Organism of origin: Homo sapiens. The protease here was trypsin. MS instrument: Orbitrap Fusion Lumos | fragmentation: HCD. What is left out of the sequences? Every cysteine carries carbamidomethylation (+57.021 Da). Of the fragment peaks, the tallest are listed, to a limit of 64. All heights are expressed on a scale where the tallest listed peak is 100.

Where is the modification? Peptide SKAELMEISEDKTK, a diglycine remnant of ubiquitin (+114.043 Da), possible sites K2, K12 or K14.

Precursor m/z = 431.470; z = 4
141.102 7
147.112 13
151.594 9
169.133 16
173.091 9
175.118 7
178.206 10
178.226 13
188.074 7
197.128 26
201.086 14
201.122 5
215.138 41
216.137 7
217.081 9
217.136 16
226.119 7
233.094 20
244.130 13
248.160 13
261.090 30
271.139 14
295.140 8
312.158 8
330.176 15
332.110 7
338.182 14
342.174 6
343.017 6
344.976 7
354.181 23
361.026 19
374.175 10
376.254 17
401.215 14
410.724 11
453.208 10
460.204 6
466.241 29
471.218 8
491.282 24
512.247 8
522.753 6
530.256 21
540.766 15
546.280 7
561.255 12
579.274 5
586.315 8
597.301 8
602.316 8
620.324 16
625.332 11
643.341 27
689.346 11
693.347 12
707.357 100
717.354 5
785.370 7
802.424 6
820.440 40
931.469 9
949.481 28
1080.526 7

The signal assigned to y6 at 707.357, y7 at 820.440 and y8 at 949.481 is compatible with K2 and not with K12. The evidence from y6 at 707.357, y7 at 820.440 and y8 at 949.481 fits K2 and not K14. With the modification at K2, the peptide reads SK(gg)AELMEISEDKTK.

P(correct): 99%
Assignments: y6 at 707.357, y7 at 820.440, int(ME) at 261.090, y8-H2O^2+ at 466.241, y8 at 949.481, b5 at 643.341, y4 at 491.282, y6^2+ at 354.181, b4 at 530.256, int(ME-CO) at 233.094, y3 at 376.254, y5 at 620.324, y9^2+ at 540.766, b2 at 330.176, b3 at 401.215, int(AE) at 201.086, y1 at 147.112, int(DK) at 244.130, y2 at 248.160, y7^2+ at 410.724, y6-H2O at 689.346, b5-H2O at 625.332, int(ELM) at 374.175, int(SE) at 217.081, int(AE-CO) at 173.091, y8-H2O at 931.469, y10^2+ at 597.301, b4-H2O at 512.247, y5-H2O at 602.316, y9 at 1080.526, int(SED) at 332.110, y7-H2O at 802.424, int(SEDK) at 460.204, int(IS) at 201.122